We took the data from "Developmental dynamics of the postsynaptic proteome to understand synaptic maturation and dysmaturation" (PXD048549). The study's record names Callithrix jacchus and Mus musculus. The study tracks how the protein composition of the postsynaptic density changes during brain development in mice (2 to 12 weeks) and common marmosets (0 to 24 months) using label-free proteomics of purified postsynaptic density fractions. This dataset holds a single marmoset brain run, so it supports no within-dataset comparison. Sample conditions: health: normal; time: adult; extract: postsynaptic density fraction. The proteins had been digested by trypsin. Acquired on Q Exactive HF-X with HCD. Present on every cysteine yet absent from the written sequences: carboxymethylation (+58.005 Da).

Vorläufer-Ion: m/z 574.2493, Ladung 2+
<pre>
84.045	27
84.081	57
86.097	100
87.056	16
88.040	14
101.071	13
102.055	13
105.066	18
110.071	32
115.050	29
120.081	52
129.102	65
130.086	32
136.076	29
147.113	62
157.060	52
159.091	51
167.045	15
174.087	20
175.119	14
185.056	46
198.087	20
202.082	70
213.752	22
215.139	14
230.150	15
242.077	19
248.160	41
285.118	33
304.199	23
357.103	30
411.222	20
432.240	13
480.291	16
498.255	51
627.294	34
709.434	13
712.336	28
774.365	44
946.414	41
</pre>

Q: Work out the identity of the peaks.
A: 147.113 -> y1 +K; 248.160 -> y2 +T; 411.222 -> y3 +Y; 498.255 -> y4 +S; 627.294 -> y5 +E; 774.365 -> y6 +F; 946.414 -> y8 +GD; 202.082 -> b2 +SN; 129.102 -> y1-18; 130.086 -> y1-17; 230.150 -> y2-18; 185.056 -> b2-17; 242.077 -> b3-17; 357.103 -> b4-17; 174.087 -> a2; 84.045 -> immonium E-18; 84.081 -> immonium K-17; 87.056 -> immonium N; 88.040 -> immonium D; 102.055 -> immonium E; 120.081 -> immonium F; 136.076 -> immonium Y

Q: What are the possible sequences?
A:
1) SNGDFESYTK: secure